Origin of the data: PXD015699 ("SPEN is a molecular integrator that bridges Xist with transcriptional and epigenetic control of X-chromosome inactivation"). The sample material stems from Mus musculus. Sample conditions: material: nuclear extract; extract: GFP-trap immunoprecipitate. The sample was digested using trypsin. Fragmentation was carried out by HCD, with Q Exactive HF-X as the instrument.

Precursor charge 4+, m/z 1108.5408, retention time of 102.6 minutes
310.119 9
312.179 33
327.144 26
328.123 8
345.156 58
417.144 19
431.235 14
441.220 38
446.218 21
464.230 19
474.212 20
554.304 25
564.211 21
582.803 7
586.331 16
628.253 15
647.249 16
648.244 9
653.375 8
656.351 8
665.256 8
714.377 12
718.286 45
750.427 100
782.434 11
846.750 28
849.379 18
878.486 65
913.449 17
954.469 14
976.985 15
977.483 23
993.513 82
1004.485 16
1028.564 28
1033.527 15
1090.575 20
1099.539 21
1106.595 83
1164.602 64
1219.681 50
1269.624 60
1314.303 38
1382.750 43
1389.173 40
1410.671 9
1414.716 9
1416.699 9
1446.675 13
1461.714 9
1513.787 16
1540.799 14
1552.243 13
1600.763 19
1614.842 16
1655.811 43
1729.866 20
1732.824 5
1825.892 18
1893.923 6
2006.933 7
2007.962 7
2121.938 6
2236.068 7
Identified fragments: 312.179: y2+, 327.144: b3-H2O+, 345.156: b3+, 431.235: y7-NH3++, 441.220: y3+, 474.212: b4-H2O+, 554.304: y4+, 653.375: y5+, 750.427: y6+, 878.486: y7+, 976.985: b18++, 977.483: b18++ isotope, 993.513: y8+, 1028.564: b9+, 1033.527: b19++, 1106.595: y9+, 1219.681: y10+, 1382.750: y11+, 1513.787: y12+, 1540.799: b14+, 1552.243: y26-H2O++, 1614.842: y13+, 1655.811: b15+, 1729.866: y14+
Ranked matches:
#1 WGTFPLGRLPGQTEDPAELMLDNYDTMYLLDQPVIEHR 0.99
PTMs: none
Molecular formula: C199H300N50O61S2
Theoretical neutral mass: 4430.1351 Da
Intensity explained: 55%
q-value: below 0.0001
Protein's organism: Mus musculus
Neutral mass: 4430.134 Da
Order taken from the database: W1-T3, F4-L9, P10-E14, P16-E18, M20-Y24, H37-R38